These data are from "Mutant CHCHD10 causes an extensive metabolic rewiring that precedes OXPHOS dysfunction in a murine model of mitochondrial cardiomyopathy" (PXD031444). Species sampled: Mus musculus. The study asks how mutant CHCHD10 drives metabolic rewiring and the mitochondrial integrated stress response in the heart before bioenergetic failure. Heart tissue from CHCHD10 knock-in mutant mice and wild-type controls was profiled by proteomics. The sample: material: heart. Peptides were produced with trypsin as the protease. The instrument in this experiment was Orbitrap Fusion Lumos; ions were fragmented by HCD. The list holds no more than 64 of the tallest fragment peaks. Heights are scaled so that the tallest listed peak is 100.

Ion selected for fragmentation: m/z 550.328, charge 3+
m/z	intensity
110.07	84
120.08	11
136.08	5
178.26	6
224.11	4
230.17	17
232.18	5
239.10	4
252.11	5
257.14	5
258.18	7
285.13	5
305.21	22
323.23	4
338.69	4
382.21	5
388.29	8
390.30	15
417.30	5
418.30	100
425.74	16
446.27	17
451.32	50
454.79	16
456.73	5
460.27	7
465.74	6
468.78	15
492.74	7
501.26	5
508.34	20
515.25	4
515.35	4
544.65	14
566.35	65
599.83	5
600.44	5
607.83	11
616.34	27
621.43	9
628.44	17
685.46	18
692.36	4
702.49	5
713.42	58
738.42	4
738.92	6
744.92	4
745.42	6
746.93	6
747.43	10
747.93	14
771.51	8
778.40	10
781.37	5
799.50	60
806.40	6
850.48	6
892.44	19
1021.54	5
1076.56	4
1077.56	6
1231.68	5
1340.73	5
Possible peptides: {"[TMTpro]-LPIGNHFDK[TMTpro]": 0.99}
Mods: a TMTpro tag on the N-terminus and a TMTpro tag on K9
Chemical formula: C64[13C]14H123N15[15N]4O19
Protein: NADH dehydrogenase [ubiquinone] 1 alpha subcomplex assembly factor 4 (Ndufaf4, Q9D1H6)
Residues: 94-102
Species: Mus musculus
Measured neutral mass: 1647.962 Da
Assignments: 418.30 = b1, 110.07 = immonium H, 566.35 = y2, 799.50 = b5, 713.42 = y3, 451.32 = y1, 616.34 = y8 2+, 305.21 = intact tag, 685.46 = b4, 628.44 = b3, 425.74 = y4 2+, 390.30 = a1, 468.78 = b6 2+, 544.65 = p-NH3 3+, 120.08 = immonium F, 607.83 = y8-NH3 2+, 771.51 = a5, 460.27 = b6-NH3 2+, 850.48 = y4, 257.14 = HF-CO internal, 599.83 = b8 2+, 1021.54 = y6, 382.21 = PIGN internal, 285.13 = HF internal, 252.11 = NH internal, 600.44 = a3, 1231.68 = y8, 515.35 = b2, 224.11 = NH-CO internal